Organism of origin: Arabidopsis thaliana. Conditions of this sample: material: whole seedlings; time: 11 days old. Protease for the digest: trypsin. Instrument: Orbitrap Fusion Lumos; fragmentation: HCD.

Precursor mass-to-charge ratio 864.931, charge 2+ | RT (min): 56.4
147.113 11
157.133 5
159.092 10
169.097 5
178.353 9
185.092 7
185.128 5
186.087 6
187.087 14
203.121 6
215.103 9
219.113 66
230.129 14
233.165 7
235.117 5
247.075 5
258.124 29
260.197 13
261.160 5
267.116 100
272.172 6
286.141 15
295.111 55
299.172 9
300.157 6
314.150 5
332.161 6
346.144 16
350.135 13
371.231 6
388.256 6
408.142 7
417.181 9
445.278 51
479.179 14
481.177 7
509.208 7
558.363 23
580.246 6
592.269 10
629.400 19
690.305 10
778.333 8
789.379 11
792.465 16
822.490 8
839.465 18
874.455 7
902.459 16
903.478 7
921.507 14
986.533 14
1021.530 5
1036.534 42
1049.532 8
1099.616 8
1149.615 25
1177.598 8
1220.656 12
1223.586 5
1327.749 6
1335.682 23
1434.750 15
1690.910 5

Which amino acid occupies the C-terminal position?
The residue is lysine (K).

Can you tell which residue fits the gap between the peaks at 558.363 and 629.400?
A difference of 71.037 is observed; it matches alanine (A), residue mass 71.037.

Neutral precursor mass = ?
Mass (neutral) 1727.847 Da, computed as (m/z − 1.00728) × 2.

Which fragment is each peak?
- y1 +K, 147.113
- y2 +L, 260.197
- y3 +Q, 388.256
- y4 +G, 445.278
- y5 +I, 558.363
- y6 +A, 629.400
- y7 +Y, 792.465
- y8 +E, 921.507
- y9 +D, 1036.534
- y10 +I, 1149.615
- y11 +A, 1220.656
- y12 +D, 1335.682
- y13 +V, 1434.750
- b2 +YM, 295.111
- b4 +VD, 509.208
- b5 +A, 580.246
- y3-NH3, 371.231
- a2, 267.116
- int(AI-CO), 157.133
- int(AI), 185.128
- int(GQ), 186.087
- int(VD), 215.103
- int(VDA), 286.141
- int(IGQ), 299.172
- int(DAI), 300.157
- int(MVD), 346.144
- int(DEY), 408.142
- int(MVDA), 417.181
- int(DEYA), 479.179

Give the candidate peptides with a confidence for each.
YMVDAIDEYAIGQLK
Chance of being right: 0.99
Other contenders: none found